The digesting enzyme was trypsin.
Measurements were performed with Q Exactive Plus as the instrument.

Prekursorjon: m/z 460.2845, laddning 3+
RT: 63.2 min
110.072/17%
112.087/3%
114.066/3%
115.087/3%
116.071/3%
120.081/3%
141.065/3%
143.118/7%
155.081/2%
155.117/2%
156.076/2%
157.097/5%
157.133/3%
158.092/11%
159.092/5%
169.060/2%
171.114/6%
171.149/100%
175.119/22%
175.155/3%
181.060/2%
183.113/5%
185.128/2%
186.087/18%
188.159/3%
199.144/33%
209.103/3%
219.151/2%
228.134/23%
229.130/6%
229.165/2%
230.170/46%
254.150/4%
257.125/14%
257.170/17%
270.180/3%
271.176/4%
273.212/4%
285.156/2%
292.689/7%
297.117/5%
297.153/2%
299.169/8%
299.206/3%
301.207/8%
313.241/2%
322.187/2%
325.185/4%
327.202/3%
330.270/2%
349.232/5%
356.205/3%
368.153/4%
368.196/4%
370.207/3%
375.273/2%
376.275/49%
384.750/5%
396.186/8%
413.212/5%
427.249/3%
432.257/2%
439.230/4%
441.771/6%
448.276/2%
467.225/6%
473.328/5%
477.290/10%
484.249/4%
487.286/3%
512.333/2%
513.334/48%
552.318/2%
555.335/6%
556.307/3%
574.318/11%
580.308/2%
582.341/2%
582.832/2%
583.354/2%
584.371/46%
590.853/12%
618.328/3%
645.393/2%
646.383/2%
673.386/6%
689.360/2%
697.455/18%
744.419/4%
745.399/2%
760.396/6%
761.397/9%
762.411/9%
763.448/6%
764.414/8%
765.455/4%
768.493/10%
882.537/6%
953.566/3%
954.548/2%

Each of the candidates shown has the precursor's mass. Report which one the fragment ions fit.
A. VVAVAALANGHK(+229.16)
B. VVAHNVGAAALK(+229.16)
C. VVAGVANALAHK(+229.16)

Choice C (VVAGVANALAHK(+229.16)).

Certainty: near certain, 99%
Annotated peaks: 171.149 is a2; 376.275 is y1; 513.334 is y2; 584.371 is y3; 230.170 is whole tag; 199.144 is b2; 228.134 is int. VAG; 697.455 is y4; 186.087 is int. AN; 257.170 is y2++; 110.072 is imm H; 257.125 is int. ANA; 590.853 is y10++; 158.092 is int. AN-CO; 477.290 is y7++; 768.493 is y5; 299.169 is int. NAL; 292.689 is y3++; 143.118 is int. VA-CO; 882.537 is y6; 171.114 is int. VA; 441.771 is y6++; 555.335 is y9++; 157.097 is int. GV; 384.750 is y5++; 349.232 is y4++; 953.566 is y7; 370.207 is int. ANAL; 327.202 is b4; 299.206 is a4; 209.103 is int. AH; 157.133 is int. AL-CO; 270.180 is b3; 582.341 is y10-NH3++; 285.156 is int. VAN; 322.187 is int. LAH; 185.128 is int. AL